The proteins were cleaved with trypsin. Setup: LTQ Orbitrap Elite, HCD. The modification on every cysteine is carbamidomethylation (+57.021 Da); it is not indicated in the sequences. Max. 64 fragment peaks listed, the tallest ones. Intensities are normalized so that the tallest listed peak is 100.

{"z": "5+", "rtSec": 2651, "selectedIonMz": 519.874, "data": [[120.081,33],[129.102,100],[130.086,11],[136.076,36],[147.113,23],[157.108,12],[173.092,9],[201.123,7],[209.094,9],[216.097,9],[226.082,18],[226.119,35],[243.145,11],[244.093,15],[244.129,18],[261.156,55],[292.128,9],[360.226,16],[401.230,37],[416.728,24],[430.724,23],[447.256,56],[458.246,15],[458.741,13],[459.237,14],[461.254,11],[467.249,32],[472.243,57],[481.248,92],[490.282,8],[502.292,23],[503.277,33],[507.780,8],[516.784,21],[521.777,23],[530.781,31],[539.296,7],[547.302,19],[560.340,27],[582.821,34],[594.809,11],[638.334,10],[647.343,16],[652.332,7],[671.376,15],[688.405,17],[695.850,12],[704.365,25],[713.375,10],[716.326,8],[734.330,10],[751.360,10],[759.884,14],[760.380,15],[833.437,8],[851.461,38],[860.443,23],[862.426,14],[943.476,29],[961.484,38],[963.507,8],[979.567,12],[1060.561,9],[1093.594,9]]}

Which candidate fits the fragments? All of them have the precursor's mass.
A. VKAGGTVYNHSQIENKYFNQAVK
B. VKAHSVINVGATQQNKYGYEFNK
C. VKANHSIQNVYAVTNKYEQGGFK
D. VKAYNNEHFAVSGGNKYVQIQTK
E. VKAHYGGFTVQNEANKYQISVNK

E, peptide VKAHYGGFTVQNEANKYQISVNK. Matched fragment ions of the b and y series: 2 for A, 2 for B, 1 for C, 2 for D and 22 for E.

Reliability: 99%
Fragment annotation:
129.102 y1-H2O+
481.248 b9++
472.243 b9-H2O++
447.256 y4+
261.156 y2+
961.484 b9+
851.461 y7+
136.076 immonium Y
582.821 y10++
120.081 immonium F
530.781 b10++
943.476 b9-H2O+
560.340 y5+
704.365 y12++
430.724 b8++
147.113 y1+
860.443 b8+
521.777 b10-H2O++
547.302 y9++
226.082 NE-H2O internal
244.129 y2-NH3+
688.405 y6+
647.343 y11++
360.226 y3+
244.093 NE internal
760.380 y13-NH3++ M+1
671.376 y6-NH3+
759.884 y13-NH3++
979.567 y8+
695.850 y12-NH3++
243.145 y2-H2O+
130.086 y1-NH3+
594.809 b11++
713.375 b7+
638.334 b6-H2O+
292.128 YQ internal
1060.561 b10+
1093.594 y9+
216.097 NE-CO internal
490.282 y8++
201.123 TV internal